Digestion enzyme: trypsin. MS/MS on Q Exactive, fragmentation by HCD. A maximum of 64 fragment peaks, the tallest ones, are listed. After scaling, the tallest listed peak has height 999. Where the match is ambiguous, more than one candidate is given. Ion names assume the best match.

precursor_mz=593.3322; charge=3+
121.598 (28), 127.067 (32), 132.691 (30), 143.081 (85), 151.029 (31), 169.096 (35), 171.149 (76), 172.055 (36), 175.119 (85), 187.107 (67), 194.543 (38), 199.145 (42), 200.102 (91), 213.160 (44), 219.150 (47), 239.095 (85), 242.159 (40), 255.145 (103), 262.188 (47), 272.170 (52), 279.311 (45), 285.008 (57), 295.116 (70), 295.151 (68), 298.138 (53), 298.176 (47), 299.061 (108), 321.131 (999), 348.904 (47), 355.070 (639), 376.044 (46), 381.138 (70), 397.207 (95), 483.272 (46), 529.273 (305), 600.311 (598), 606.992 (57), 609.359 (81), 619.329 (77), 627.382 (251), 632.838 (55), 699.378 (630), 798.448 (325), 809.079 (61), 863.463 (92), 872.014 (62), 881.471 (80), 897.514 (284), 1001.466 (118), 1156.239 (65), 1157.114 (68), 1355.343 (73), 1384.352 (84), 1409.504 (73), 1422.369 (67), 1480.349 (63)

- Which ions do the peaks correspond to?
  [(175.119, "y1"), (272.170, "y2"), (529.273, "y4"), (600.311, "y5"), (699.378, "y6"), (798.448, "y7"), (897.514, "y8"), (143.081, "b2"), (200.102, "b3"), (881.471, "b10"), (255.145, "y2-NH3"), (863.463, "b10-H2O"), (298.138, "internal PAE"), (397.207, "internal PAEV"), (609.359, "internal PAEVLV")]

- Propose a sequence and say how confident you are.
  #1 AAGATPAEVLVVVAEQPR (prob. 99%)

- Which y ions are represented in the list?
  y1, y2, y4, y5, y6, y7 and y8.

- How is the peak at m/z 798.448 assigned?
  m/z 798.448 is assigned as y7, that is, the last 7 residues (VVAEQPR), charge 1+.

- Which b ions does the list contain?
  b2, b3 and b10.

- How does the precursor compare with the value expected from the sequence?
  The calculated value is m/z 593.3317, and the resulting error is +0.8 ppm.